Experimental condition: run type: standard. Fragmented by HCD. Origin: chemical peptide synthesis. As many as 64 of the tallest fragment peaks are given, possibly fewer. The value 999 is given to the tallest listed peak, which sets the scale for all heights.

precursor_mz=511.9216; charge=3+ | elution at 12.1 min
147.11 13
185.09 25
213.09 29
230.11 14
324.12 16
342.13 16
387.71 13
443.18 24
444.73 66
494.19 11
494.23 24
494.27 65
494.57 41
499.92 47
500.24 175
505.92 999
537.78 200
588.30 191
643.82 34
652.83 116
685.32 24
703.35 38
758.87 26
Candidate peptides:
#1 QTETSVNASRSPEK 0.99
PTMs: none | Calculated mass: 1532.7431 Da | Precursor mass error: -0.1 ppm | Bonds covered: 8 of 13 | Residues whose order the peaks leave open: A8-E13
Assigned peaks:
147.11: y1
387.71: y7²⁺
444.73: y8²⁺
494.27: y9²⁺
537.78: y10²⁺
588.30: y11²⁺
652.83: y12²⁺
703.35: y13²⁺
230.11: b2
643.82: y12-H2O²⁺
213.09: b2-NH3
342.13: b3-NH3
443.18: b4-NH3
685.32: b13-H2O²⁺
505.92: precursor-H2O³⁺
185.09: int SP